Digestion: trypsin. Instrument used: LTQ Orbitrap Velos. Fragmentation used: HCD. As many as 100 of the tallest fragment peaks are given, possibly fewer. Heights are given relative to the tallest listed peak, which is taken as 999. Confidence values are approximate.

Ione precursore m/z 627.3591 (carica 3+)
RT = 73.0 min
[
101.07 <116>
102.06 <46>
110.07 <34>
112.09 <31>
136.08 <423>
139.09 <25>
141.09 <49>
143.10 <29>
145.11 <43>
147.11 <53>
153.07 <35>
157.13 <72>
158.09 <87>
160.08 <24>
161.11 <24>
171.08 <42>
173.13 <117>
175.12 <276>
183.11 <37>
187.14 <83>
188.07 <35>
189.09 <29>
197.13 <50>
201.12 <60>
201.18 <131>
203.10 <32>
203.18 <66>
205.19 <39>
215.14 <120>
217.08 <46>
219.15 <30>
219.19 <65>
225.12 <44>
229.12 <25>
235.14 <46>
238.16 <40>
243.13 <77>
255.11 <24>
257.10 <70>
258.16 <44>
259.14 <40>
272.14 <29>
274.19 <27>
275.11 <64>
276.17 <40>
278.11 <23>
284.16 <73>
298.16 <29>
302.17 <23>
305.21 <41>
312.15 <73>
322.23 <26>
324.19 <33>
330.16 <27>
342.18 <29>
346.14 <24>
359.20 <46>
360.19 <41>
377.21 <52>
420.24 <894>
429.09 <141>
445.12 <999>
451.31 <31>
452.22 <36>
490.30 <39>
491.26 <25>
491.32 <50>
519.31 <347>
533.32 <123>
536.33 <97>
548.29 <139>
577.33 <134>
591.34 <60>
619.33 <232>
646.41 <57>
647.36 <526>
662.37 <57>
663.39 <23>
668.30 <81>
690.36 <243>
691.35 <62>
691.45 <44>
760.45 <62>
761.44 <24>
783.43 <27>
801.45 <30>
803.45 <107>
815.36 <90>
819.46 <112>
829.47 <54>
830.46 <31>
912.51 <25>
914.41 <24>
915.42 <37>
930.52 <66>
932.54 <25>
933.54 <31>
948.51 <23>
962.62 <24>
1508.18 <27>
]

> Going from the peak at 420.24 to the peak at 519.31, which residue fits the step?
Difference 99.07, in line with valine (V) (residue mass 99.07).

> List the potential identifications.
[iTRAQ8plex]-DVQLSTIELSITTR
Match confidence: secure, 99%

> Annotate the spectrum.
immonium Q: 101.07
immonium E: 102.06
immonium R-NH3: 112.09
y1-NH3+: 158.09
y1+: 175.12
y2-H2O+: 258.16
y2-NH3+: 259.14
y2+: 276.17
int LST-H2O: 284.16
int LST: 302.17
whole tag: 305.21
int ELS-H2O: 312.15
int ELS: 330.16
y3-H2O+: 359.20
y3-NH3+: 360.19
y3+: 377.21
b1+: 420.24
y4+: 490.30
a2+: 491.32
b2+: 519.31
y5+: 577.33
b3+: 647.36
b4+: 760.45
b4+ 13C: 761.44
y7-H2O+: 801.45
y7+: 819.46
b5-H2O+: 829.47
b5-NH3+: 830.46
b6-H2O+: 930.52
y8+: 932.54